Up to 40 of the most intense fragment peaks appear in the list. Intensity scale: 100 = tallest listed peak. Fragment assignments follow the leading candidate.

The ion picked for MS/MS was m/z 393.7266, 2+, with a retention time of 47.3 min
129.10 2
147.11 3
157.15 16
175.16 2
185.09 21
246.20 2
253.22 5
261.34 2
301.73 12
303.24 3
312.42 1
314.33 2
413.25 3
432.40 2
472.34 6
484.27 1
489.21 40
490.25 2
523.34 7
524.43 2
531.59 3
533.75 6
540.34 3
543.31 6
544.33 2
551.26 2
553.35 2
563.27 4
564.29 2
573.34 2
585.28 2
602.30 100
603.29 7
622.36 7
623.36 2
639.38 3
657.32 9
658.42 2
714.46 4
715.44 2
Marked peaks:
a2	157.15
b2	185.09
y5(2+)	301.73
y2	303.24
b4	413.25
b5	484.27
y4	489.21
y4 13C	490.25
y5-NH3	585.28
y5	602.30
y5 13C	603.29
Proposed sequence: ALLDAQR (85%); or AILEGQR (10%)
More than one sequence is compatible with the scan.
Molecular formula: C33H59N11O11
Calculated monoisotopic mass: 785.4396 Da
Precursor mass error: -1.1 ppm
Share of listed intensity explained: 68%
Backbone bonds with an ion: 4 of 6
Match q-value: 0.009
Protein match: Cytidylate kinase (cmk, Q6MP09)
Protein's organism: Bdellovibrio bacteriovorus
Neutral mass: 785.439 Da
Stretches of unproven order: A1-L2, Q6-R7

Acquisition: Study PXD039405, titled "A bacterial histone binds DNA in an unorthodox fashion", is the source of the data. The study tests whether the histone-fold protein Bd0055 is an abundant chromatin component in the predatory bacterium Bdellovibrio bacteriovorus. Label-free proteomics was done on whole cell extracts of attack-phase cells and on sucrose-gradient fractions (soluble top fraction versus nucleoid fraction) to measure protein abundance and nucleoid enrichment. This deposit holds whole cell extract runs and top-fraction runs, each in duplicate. Recorded for this sample: organism: Bdellovibrio bacteriovorus; material: cells; extract: sucrose gradient top fraction (soluble cytosolic proteins); method: LTQ Orbitrap Velos, CID, 120 min stepped gradient. Protease used: trypsin. Fragmentation type: CID. The fragment scans are low resolution (about ±0.5 m/z).